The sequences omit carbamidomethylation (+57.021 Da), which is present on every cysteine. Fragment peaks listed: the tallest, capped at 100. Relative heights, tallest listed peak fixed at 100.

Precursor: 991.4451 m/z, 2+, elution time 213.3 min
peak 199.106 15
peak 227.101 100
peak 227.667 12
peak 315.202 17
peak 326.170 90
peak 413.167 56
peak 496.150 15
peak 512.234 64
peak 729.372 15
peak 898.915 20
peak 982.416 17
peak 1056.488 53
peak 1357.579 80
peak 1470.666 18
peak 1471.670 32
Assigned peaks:
y3 315.202
y7 729.372
y10 1056.488
y13 1357.579
y14 1470.666
b4 413.167
b5 512.234
PE-CO internal 199.106
PE internal 227.101
PEV internal 326.170
y14 iso1 1471.670
Peptide call: DAPEVLGDEPDDADLDAPK, probability 90%
Mass error: -2.2 ppm | Share of listed intensity explained: 89% | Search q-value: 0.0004 | Residues whose order the peaks leave open: D1-E4, G7-E9, P10-D12, A13-D16, A17-K19

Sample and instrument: Origin (species): Trichoplax sp. H2. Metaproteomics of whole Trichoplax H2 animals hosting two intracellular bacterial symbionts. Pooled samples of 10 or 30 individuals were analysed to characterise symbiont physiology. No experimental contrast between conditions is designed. Experimental condition: material: whole animals. The protein sample was treated with trypsin for digestion. Fragmentation: HCD; instrument: Q Exactive.